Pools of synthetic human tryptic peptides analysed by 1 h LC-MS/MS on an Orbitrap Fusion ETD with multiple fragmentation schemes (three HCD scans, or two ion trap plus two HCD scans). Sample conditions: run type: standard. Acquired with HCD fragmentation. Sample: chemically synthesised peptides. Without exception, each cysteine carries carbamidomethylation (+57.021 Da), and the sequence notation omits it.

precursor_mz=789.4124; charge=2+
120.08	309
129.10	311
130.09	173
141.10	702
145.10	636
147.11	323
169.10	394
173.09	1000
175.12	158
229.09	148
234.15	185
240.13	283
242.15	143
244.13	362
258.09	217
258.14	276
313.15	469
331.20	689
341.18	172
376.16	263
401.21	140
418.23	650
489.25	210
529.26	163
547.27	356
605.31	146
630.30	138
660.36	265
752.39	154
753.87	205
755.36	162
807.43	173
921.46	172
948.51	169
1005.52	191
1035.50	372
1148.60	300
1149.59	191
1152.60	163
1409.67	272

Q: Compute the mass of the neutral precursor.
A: Evaluating 2 × (m/z − 1.00728) gives 1576.810 Da.

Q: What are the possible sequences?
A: TAASVLNNFIESPSK
ID confidence: 0.99
Close rivals: none

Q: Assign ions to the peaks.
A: y1 at 147.11, y2 at 234.15, y3 at 331.20, y4 at 418.23, y5 at 547.27, y6 at 660.36, y7 at 807.43, y8 at 921.46, y9 at 1035.50, y10 at 1148.60, b2 at 173.09, b3 at 244.13, y1-H2O at 129.10, y1-NH3 at 130.09, y5-H2O at 529.26, b4-H2O at 313.15, a2 at 145.10, internal-NN at 229.09, internal-ASV-H2O at 240.13, internal-ASV at 258.14, internal-LNNF at 489.25, imm F at 120.08

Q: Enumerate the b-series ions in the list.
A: b2 and b3.